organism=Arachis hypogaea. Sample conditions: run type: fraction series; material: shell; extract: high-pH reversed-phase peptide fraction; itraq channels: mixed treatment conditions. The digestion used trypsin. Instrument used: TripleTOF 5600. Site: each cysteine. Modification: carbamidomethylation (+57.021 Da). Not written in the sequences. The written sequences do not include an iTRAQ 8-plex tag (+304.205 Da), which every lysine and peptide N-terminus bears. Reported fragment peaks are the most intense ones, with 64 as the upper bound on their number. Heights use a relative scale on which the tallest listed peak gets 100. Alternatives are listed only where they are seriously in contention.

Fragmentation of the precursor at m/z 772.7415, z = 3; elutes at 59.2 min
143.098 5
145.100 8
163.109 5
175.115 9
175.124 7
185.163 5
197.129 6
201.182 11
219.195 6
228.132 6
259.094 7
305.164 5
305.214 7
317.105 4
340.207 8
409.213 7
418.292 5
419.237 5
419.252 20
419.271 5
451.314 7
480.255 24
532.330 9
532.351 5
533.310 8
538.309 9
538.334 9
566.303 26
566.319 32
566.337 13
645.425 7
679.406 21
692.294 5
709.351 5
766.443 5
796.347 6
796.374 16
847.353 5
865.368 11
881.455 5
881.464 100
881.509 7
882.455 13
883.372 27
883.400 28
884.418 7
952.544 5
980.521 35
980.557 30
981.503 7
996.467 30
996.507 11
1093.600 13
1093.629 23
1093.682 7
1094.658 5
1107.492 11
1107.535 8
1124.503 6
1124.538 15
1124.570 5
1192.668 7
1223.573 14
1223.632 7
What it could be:
1) NFISDVIVQLSSNDASFR [99%]
Modified residues: only the fixed ones
Molecular formula: C95[13C]7H162N27[15N]O33
Precursor mass error: -1.6 ppm
Matched intensity: 54%
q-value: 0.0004
Observed mass: 2315.203 Da
Ions assigned:
881.464	b5
980.521	b6
566.319	b2
996.467	y9
883.400	y8
480.255	y4
1093.629	b7
679.406	b3
419.252	b1
1124.538	y10
1223.573	y11
1107.492	y10-NH3
865.368	y8-H2O
538.334	a2
175.115	y1
1192.668	b8
409.213	y3
796.347	y7
228.132	int VQ
305.164	y2-NH3
692.294	y6-NH3
766.443	b4
317.105	int SND